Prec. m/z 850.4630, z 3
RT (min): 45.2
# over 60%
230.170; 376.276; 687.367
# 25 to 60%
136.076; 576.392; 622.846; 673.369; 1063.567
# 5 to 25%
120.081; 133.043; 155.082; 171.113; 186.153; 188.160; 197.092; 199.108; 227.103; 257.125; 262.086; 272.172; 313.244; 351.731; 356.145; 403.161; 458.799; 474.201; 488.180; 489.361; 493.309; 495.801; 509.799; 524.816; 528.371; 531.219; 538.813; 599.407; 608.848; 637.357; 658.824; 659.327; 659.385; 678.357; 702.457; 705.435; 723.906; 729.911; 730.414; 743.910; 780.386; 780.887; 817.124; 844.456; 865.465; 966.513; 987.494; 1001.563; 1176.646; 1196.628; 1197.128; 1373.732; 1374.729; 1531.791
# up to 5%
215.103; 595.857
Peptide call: (tmt)-RYAGLK(succ)PEELPTC(cam)ESLK(tmt) (prob. 0.85); else none of these (prob. 0.15)
Theoretical neutral mass: 2548.3613 Da
Mass error: +2.3 ppm
Bonds covered: 10 of 16
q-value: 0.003
Source protein: Phosphoglycerate mutase 2 (Pgam2, O70250)
Location: 141-157
Organism: Mus musculus
Measured neutral mass: 2548.367 Da
Order not fixed by the main ion series: R1-K6, P7-E8
Assigned peaks: 133.043 (imm(C(cam))); 136.076 (imm(Y)); 171.113 (internal GL); 199.108 (internal PT); 227.103 (internal PE); 230.170 (whole tag); 262.086 (internal TC(cam)); 356.145 (internal PEE); 376.276 (y1); 488.180 (internal PTC(cam)E); 489.361 (y2); 509.799 (b6++); 576.392 (y3); 622.846 (b8++); 659.385 (b4-H2O); 678.357 (b9-H2O++); 687.367 (b9++); 705.435 (y4); 743.910 (b10++); 844.456 (precursor-H2O+++); 865.465 (y5); 966.513 (y6); 987.494 (b14++); 1001.563 (b6-NH3); 1063.567 (y7); 1176.646 (y8); 1373.732 (b9); 1374.729 (b9 13C); 1531.791 (y11)

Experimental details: Sample organism: Mus musculus. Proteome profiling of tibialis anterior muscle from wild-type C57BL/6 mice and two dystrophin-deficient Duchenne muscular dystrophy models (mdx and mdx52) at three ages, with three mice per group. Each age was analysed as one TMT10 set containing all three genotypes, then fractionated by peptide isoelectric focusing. Digestion enzyme: trypsin. Acquisition details: instrument Q Exactive, fragmentation HCD.